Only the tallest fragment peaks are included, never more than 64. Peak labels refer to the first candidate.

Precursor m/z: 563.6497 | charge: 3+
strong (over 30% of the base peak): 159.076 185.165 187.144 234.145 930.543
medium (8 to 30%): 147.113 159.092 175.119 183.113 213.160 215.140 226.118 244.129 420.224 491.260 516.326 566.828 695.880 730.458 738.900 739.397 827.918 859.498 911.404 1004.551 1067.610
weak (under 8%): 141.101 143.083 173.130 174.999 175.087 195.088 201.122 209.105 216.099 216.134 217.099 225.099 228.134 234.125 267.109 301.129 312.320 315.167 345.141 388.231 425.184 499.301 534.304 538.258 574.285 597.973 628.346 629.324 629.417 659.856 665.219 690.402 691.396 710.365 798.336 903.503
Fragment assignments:
y1 +K: 147.113
y2 +S: 234.145
y3 +W: 420.224
y4 +A: 491.260
y6 +KA: 690.402
y8 +NV: 903.503
y9 +T: 1004.551
y10^2 +K: 566.828
y12^2 +AD: 659.856
y14^2 +SA: 738.900
b2 +VL: 213.160
y2-H2O: 216.134
a2: 185.165
internal AA: 143.083
internal SA: 159.076
internal LS-CO: 173.130
internal LS-H2O: 183.113
internal LS: 201.122
internal TN: 216.099
internal DK: 244.129
internal ADK: 315.167
internal SAAD: 345.141
immonium W: 159.092
y14^2 13C: 739.397
Rank 1: VLSAADKTNVKAAWSK
Reliability: very high
Mods: none; Theoretical neutral mass: 1687.9257 Da; Precursor error: +0.9 ppm; Intensity explained: 54%; Backbone bonds with an ion: 10 of 15

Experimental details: Species of origin: Equus caballus. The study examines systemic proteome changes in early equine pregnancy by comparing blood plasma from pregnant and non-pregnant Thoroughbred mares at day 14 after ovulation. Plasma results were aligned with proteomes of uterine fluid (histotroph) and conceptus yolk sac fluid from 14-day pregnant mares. enzyme=trypsin. Fragmentation used: HCD.